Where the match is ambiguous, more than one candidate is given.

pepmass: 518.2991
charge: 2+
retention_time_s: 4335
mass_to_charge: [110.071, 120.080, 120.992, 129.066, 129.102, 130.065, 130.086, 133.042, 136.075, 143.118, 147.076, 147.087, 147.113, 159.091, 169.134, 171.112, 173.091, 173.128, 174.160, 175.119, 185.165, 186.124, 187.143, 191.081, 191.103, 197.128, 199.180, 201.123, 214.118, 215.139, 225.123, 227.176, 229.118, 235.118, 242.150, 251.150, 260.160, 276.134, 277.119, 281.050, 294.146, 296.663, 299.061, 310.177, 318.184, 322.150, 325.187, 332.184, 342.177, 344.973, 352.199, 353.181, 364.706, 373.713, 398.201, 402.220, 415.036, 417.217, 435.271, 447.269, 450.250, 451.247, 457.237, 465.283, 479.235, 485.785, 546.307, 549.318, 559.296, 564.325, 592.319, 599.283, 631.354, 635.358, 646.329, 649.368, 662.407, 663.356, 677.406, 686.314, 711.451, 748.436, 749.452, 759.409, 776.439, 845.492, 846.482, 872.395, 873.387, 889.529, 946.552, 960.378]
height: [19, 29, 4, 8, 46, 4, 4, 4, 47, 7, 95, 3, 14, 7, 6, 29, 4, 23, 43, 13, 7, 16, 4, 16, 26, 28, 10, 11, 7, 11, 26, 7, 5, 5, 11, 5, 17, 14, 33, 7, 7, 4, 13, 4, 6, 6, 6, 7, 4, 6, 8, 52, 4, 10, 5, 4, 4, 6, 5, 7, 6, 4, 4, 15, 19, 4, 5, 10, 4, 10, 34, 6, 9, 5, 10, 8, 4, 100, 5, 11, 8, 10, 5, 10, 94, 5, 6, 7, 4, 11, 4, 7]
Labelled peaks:
110.07: H immonium
129.07: y(2)-H2O
147.08: y(2)
186.12: a(2)
214.12: b(2)
242.15: y(3)-H2O
260.16: y(3)
296.66: b(5)(2+)
332.18: b(6)(2+)
342.18: b(3)
435.27: int(HLAI)
479.24: b(4)
564.33: a(5)
592.32: b(5)
635.36: a(6)
646.33: b(6)-NH3
663.36: b(6)
759.41: b(7)-NH3
776.44: b(7)
889.53: b(8)
946.55: b(9)
ID: NVQHLAILGA (high)
PTMs: none
Elemental formula: C46H78N14O13
Calculated monoisotopic mass: 1034.5873 Da
Error: -3.5 ppm
Share of listed intensity explained: 38%
Cleavages seen: 8 of 9
Species: Cricetulus griseus
Observed mass: 1034.584 Da

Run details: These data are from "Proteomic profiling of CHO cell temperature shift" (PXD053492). The sample was prepared from Cricetulus griseus. Recorded for this sample: strain: CHO-K1 (monoclonal antibody producing); material: cells; medium: SFM-II; treatment: temperature shift to 31 °C. The sample was digested using trypsin. For these measurements the instrument was Orbitrap Eclipse and fragmentation was done by HCD.